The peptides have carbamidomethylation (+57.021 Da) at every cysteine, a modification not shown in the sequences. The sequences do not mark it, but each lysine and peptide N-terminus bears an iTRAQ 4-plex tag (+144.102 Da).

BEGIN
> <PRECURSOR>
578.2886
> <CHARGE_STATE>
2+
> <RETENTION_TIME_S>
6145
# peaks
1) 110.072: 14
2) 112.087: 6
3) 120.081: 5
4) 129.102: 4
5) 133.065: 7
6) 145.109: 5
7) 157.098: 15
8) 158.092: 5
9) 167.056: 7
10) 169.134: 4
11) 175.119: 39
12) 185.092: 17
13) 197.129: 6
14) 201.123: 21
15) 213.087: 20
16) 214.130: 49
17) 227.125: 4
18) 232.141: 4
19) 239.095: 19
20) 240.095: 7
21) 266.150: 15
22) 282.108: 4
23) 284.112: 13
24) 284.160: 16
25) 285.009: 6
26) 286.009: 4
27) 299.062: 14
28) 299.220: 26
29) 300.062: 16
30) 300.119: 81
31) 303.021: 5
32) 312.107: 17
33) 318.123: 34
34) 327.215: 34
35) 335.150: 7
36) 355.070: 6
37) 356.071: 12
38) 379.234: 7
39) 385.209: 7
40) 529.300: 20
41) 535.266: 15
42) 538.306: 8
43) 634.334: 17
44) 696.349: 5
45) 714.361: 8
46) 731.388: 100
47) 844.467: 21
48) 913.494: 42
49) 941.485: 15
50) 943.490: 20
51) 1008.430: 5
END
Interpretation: S(ph)LPVSICR
Probability correct: 99%
Modifications: phosphorylation on S1
Elemental formula: C43[13C]3H83N13[15N]O16PS
Calculated mass: 1154.5641 Da
Explained intensity: 43%
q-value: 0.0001
Source protein: SAM and SH3 domain-containing protein 1 (Sash1, P59808)
Protein positions: 805-812
Measured neutral mass: 1154.563 Da
Stretches of unproven order: S5-I6
Annotation: immonium R-NH3 (112.087), intact tag (145.109), y1-NH3 (158.092), y1 (175.119), internal-PVS-H2O (266.150), a1 (284.112), internal-PVS (284.160), b1 (312.107), y2-NH3 (318.123), b2-H3PO4 (327.215), y2 (335.150), precursor-H3PO4^2 (529.300), y4 (535.266), y5 (634.334), y6-NH3 (714.361), y6 (731.388), y7 (844.467)

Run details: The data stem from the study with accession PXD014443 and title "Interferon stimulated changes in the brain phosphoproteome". In terms of species, the sample is from Mus musculus. Urea/thiourea lysis, reduction/alkylation, trypsin digestion, 4-plex iTRAQ labelling, phosphopeptide enrichment into single, multi and non-phosphorylated pools, offline HILIC fractionation (10 fractions), DDA on Q Exactive Plus. Sample details: material: primary astrocytes; extract: singly phosphorylated peptides; fraction: 2. Protein cleavage by trypsin.